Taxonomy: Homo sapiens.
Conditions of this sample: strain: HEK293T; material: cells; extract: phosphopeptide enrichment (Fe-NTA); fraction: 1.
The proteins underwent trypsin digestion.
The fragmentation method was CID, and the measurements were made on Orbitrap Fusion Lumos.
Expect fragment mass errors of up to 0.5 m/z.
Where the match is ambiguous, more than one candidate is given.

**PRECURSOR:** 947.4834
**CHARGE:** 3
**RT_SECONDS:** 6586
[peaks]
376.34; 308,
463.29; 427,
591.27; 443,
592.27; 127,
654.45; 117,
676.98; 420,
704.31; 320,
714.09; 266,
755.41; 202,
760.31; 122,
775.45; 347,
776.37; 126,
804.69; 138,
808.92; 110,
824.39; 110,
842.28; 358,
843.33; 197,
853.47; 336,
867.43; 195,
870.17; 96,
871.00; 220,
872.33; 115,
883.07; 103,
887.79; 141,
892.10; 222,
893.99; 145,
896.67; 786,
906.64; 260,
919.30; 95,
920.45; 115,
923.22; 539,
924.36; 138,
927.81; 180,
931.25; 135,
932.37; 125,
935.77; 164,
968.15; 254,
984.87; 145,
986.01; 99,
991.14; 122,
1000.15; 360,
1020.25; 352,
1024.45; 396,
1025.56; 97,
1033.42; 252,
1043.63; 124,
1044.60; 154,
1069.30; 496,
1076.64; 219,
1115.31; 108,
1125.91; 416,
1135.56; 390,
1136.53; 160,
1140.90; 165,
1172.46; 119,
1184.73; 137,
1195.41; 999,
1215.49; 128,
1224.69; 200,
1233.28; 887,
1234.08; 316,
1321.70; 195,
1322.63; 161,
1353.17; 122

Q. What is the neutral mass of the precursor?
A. 2839.428 Da. Working: subtract the proton mass 1.00728 from the m/z, then multiply by 3.

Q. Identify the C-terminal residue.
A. Lysine (K).

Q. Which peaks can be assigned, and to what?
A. {"y1+": 376.34, "y2+": 463.29, "y3+": 591.27, "y3+ isotope": 592.27, "y10++": 676.98, "y4+": 704.31, "b5+": 755.41, "y11++": 760.31, "y5+": 775.45, "y5+ isotope": 776.37, "b13-H3PO4++": 808.92, "b6-H2O+": 824.39, "b6+": 842.28, "b6+ isotope": 843.33, "y12++": 853.47, "y13-H2O++": 893.99, "y6+": 906.64, "b15++": 968.15, "y15++": 1000.15, "b17-H3PO4++": 1020.25, "b16-H2O++": 1024.45, "b16++": 1033.42, "y16++": 1043.63, "b17++ or y7+": 1069.30, "b18-H3PO4++": 1076.64, "b18++": 1125.91, "b9+": 1135.56, "b9+ isotope": 1136.53, "b19-H3PO4++": 1140.90, "b20++": 1233.28, "b10+": 1321.70, "b10+ isotope": 1322.63}

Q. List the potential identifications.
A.
#1 (tmt)-VTPIDSPPVWS(ph)PEGYMALQSK(tmt), confident, 99%

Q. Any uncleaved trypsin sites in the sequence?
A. No.

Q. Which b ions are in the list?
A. b5, b6, b9, b10, b15, b16, b18 and b20.